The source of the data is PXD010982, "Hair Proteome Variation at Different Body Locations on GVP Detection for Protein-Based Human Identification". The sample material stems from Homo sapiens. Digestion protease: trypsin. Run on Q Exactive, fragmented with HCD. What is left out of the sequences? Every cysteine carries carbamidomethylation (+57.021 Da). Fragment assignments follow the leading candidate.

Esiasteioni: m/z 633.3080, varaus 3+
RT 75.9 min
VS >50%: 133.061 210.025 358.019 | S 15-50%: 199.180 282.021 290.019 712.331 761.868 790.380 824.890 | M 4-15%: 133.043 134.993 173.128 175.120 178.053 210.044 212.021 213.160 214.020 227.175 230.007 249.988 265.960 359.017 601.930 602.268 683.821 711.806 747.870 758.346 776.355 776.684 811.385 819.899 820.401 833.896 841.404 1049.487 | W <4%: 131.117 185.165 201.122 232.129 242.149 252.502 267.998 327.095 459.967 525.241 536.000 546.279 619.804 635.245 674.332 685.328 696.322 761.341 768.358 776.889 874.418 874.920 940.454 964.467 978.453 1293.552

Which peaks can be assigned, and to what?
133.043 immonium C(cam)
133.061 y1
199.180 a2
227.175 b2
232.129 y2
683.821 b11^2
712.331 b12^2
761.868 b13^2
790.380 b14^2
824.890 b15-18^2
833.896 b15^2
874.418 b16-18^2
874.920 b16-17^2

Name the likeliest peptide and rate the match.
LLEGEEHRLCEGVGSVN, very high, 99%

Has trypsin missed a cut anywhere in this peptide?
1 (after R8).